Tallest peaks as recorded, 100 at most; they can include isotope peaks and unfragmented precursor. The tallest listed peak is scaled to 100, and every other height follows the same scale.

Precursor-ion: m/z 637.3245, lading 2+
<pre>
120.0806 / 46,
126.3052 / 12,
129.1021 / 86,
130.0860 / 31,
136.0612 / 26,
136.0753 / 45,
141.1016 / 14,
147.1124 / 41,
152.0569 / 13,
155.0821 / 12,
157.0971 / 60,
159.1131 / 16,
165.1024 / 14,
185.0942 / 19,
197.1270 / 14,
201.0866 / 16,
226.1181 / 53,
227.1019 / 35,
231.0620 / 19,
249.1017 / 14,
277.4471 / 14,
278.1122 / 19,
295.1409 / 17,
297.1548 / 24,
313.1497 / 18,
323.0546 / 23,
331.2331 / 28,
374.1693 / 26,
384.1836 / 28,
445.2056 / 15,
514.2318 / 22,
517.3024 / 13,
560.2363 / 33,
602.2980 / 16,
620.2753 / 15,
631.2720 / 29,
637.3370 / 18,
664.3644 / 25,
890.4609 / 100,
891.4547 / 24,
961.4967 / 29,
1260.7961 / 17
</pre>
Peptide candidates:
- SPQAPEFADALK	very high, 99%
Chemical formula: C57H88N14O19 | Calculated mass: 1272.6350 Da | From protein: Laccase abr2 (abr2, E9RBR0) | Protein positions: 446-457 | Observed mass: 1272.634 Da | Residues the ladder does not order: S1-P2, P5-E6, F7-D9, A10-L11
Peak annotations: 890.4609 y8; 129.1021 y1-H2O; 157.0971 a2; 226.1181 internal PQ; 120.0806 Imm-F; 147.1124 y1; 227.1019 internal PE; 560.2363 internal PEFAD; 130.0860 y1-NH3; 631.2720 internal PEFADA; 961.4967 y9; 331.2331 y3; 384.1836 b4; 374.1693 internal PEF; 664.3644 y6; 297.1548 internal PQA; 185.0942 b2; 313.1497 b3; 295.1409 b3-H2O; 445.2056 internal APEF

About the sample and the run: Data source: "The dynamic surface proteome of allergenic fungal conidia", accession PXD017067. Sample conditions: strain: CEA10; material: resting conidia. The protease used was trypsin. MS/MS acquired on Q Exactive.